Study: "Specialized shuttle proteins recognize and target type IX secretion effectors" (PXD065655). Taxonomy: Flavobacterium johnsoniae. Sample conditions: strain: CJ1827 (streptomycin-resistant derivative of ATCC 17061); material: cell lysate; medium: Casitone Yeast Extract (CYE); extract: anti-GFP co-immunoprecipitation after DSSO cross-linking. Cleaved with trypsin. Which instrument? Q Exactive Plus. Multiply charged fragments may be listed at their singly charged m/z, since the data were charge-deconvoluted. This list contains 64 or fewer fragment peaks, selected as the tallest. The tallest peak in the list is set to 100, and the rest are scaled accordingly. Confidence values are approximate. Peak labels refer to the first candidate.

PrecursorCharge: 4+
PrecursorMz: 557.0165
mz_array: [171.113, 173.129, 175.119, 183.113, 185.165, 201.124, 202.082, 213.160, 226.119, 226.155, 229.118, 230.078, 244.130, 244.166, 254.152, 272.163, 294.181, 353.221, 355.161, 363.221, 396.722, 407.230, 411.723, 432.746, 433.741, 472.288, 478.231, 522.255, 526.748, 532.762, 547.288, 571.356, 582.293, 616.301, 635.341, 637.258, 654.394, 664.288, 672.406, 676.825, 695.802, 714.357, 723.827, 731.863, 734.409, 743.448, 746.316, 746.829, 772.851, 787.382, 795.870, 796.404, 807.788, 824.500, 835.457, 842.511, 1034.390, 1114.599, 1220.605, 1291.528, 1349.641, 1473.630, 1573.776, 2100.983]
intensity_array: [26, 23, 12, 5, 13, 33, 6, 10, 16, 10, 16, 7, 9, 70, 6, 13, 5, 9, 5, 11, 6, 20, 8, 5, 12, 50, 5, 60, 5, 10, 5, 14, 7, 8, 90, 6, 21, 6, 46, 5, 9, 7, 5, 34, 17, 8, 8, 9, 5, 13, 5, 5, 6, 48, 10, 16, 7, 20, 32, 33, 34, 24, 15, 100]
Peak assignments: 244.17 -> y2 +PK, 407.23 -> y3 +Y, 522.26 -> y4 +D, 635.34 -> y5 +I, 734.41 -> y6 +V, 835.46 -> y7 +T, 244.13 -> b2 +DK, 1034.39 -> b9, 1291.53 -> b11 +KE, 695.80 -> b12++ +V, 746.32 -> b13++ +T, 226.16 -> y2-H2O, 226.12 -> b2-H2O, 355.16 -> b3-H2O, 637.26 -> b11-H2O++, 1473.63 -> b13-H2O
Assignment: DKEGC[+57.0215]GQD[+57.0215]SKEVTVIDYPK
ID confidence: 50%
Alternatives: DKE[+57.0215]GC[+57.0215]GQDSKEVTVIDYPK [5%]; DKEGC[+57.0215]GQDSKE[+57.0215]VTVIDYPK [5%]